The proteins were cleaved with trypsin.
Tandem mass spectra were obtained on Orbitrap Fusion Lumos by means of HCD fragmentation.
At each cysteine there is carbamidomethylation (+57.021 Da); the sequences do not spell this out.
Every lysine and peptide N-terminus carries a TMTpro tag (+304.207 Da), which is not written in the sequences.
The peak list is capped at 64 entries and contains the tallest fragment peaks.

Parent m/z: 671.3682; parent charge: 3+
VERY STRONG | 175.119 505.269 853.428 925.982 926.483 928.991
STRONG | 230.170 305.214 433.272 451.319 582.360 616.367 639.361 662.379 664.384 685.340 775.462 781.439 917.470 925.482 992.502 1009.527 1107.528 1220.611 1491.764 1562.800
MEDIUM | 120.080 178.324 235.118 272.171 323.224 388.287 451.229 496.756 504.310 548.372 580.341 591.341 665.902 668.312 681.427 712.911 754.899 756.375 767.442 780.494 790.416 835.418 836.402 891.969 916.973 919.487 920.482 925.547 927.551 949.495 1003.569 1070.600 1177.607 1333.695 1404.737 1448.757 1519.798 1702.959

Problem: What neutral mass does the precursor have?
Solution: Using (m/z − 1.00728) × 3, the mass is 2011.083 Da.

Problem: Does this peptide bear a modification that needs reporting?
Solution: No, nothing to report.

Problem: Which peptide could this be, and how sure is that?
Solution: QASALIDRPAPHFER
Est. probability: 99%

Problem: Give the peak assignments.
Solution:
- 175.119: y1
- 451.229: y3
- 685.340: y5
- 756.375: y6
- 853.428: y7
- 1009.527: y8
- 505.269: y8^2
- 754.899: y13^2
- 790.416: y14^2
- 433.272: b1
- 504.310: b2
- 591.341: b3
- 662.379: b4
- 775.462: b5
- 1003.569: b7
- 580.341: b8^2
- 664.384: b10^2
- 712.911: b11^2
- 781.439: b12^2
- 919.487: b14^2
- 668.312: y5-17
- 835.418: y7-18
- 836.402: y7-17
- 992.502: y8-17
- 496.756: y8-17^2
- 1107.528: y9-17
- 1220.611: y10-17
- 1333.695: y11-17
- 1404.737: y12-17
- 1491.764: y13-17
- 1562.800: y14-17
- 235.118: internal PH
- 120.080: Imm-F
- 305.214: tag ion